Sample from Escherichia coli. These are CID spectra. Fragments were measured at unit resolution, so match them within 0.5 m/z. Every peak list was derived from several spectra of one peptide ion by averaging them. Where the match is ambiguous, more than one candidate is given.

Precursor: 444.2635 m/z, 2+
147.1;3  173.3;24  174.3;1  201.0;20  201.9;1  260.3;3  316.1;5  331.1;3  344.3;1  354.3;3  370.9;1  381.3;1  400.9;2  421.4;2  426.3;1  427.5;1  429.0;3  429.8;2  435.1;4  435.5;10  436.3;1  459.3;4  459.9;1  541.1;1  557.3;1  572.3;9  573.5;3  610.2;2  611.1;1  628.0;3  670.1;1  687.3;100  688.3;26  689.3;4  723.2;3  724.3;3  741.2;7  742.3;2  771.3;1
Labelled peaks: 147.1 = y1, 173.3 = a2, 201.0 = b2, 260.3 = y2, 316.1 = b3, 331.1 = y3, 429.0 = b4, 435.5 = parent-H2O²⁺, 459.3 = y4, 572.3 = y5, 610.2 = b6-H2O, 611.1 = b6-H2O M+1, 687.3 = y6, 688.3 = y6 M+1, 723.2 = b7-H2O, 741.2 = b7, 742.3 = b7 M+1
Interpretation: SLDLQALK
Estimated confidence: 99%
Modifications: none
Formula: C39H70N10O13
Calculated mass: 886.5124 Da
Bonds covered: 6 of 7
Species: Escherichia coli
Order not shown by the fragments: S1-L2